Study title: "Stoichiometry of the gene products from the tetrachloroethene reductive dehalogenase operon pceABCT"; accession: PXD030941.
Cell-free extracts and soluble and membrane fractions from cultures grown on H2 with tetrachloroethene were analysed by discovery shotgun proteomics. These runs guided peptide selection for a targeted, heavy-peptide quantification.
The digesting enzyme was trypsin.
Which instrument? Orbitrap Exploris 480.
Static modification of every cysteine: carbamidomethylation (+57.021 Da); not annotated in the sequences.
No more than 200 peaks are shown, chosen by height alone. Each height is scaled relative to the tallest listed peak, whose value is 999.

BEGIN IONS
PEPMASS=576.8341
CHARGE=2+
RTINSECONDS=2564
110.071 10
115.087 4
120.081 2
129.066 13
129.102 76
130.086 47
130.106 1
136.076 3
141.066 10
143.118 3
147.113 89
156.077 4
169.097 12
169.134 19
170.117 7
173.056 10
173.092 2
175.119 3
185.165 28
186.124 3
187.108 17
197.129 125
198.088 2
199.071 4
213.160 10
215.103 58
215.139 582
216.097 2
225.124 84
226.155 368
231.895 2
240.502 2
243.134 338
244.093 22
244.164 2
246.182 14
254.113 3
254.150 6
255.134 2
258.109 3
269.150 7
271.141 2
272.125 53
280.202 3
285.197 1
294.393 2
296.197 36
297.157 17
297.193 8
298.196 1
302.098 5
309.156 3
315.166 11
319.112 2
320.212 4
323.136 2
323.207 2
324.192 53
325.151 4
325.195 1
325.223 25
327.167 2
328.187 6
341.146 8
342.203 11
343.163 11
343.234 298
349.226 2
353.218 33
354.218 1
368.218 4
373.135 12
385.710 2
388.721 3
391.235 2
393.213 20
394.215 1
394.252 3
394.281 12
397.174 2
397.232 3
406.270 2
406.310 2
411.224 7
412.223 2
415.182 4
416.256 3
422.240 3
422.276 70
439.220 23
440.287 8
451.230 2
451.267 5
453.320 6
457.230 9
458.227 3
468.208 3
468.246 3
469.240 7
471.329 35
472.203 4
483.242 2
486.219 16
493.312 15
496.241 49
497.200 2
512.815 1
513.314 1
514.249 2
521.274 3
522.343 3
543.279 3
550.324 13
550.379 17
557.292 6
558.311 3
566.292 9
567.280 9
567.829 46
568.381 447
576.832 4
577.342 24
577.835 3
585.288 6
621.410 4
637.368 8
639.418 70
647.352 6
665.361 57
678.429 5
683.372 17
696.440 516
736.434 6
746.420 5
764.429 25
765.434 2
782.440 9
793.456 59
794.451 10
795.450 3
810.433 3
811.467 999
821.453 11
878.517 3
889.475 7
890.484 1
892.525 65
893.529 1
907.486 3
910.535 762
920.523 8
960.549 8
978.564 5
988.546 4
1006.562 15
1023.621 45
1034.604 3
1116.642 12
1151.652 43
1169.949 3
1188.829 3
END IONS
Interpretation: ELVDGAPKPVK
Certainty: 0.99
Competing matches: none found
Modifications: none; Molecular formula: C52H89N13O16; Theoretical neutral mass: 1151.6550 Da; Intensity explained: 89%; Cleavages seen: 10 of 10; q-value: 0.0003
Peak assignments: internal GA 129.066, y1-H2O 129.102, y1-NH3 130.086, y1-H2O iso1 130.106, y1 147.113, internal AP 169.097, internal PV-CO 169.134, internal DG 173.056, internal LV-CO 185.165, internal VD-CO 187.108, internal PV 197.129, internal LV 213.160, internal VD 215.103, a2 215.139, b2-H2O 225.124, internal PK 226.155, b2 243.134, internal DGA 244.093, y2 246.182, internal VDG 272.125, internal APK 297.193, internal APK iso1 298.196, y6²⁺ 320.212, internal PKP 323.207, b3-H2O 324.192, b3-H2O iso1 325.195, y3-H2O 325.223, internal LVD 328.187, internal DGAP 341.146, b3 342.203, internal VDGA 343.163, y3 343.234, y8-H2O²⁺ 397.232, internal PKPV 422.276, b4-H2O 439.220, y4-H2O 453.320, b4 457.230, y4 471.329, b5-H2O 496.241, b5 514.249, a6 557.292, b6-H2O 567.280, parent-H2O²⁺ 567.829, y5 568.381, parent²⁺ 576.832, b6 585.288, y6 639.418, y7 696.440, a8 782.440, y8-H2O 793.456, b8 810.433, y8 811.467, b9-H2O 889.475, b9-H2O iso1 890.484, y9-H2O 892.525, y9-H2O iso1 893.529, b9 907.486, y9 910.535, a10 978.564, b10-H2O 988.546, b10 1006.562, y10 1023.621